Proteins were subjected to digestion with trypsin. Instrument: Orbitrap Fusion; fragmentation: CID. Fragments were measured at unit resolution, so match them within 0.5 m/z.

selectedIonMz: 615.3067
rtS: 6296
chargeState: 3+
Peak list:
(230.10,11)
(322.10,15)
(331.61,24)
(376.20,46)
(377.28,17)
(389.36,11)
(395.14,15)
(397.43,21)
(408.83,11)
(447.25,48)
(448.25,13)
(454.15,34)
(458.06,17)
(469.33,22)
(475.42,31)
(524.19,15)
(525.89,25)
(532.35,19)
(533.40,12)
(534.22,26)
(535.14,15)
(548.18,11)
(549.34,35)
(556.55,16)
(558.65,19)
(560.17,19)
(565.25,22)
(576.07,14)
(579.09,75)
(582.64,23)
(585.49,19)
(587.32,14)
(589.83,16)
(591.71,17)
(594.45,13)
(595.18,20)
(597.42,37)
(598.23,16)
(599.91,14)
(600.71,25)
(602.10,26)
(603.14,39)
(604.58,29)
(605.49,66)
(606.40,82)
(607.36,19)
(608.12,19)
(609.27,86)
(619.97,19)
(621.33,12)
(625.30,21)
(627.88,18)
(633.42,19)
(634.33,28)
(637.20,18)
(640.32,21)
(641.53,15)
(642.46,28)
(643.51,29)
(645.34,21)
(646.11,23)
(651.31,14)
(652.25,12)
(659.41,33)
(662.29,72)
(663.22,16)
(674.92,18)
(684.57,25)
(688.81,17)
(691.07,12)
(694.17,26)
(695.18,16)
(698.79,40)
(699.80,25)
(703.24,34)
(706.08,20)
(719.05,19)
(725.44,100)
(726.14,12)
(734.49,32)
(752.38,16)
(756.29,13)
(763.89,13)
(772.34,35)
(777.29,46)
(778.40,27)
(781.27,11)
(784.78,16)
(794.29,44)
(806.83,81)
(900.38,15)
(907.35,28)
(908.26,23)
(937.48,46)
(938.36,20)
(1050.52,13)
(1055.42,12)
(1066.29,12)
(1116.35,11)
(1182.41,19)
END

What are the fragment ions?
395.14: y3+; 565.25: y5+; 662.29: y6+; 777.29: y7+; 389.36: y7++; 937.48: y8+; 469.33: y8++; 1050.52: y9+; 525.89: y9++; 605.49: y10++; 634.33: b4+; 794.29: b5+; 907.35: b6+; 534.22: b7++; 1182.41: b8+; 591.71: b8++; 640.32: b9++; 725.44: b11++; 806.83: b12++; 609.27: p-H2O+++; 663.22: y6+ isotope; 778.40: y7+ isotope; 938.36: y8+ isotope

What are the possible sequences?
[TMT6plex]-LYGAC[Carbamidomethyl]LC[Carbamidomethyl]DPGLYGR (very strong)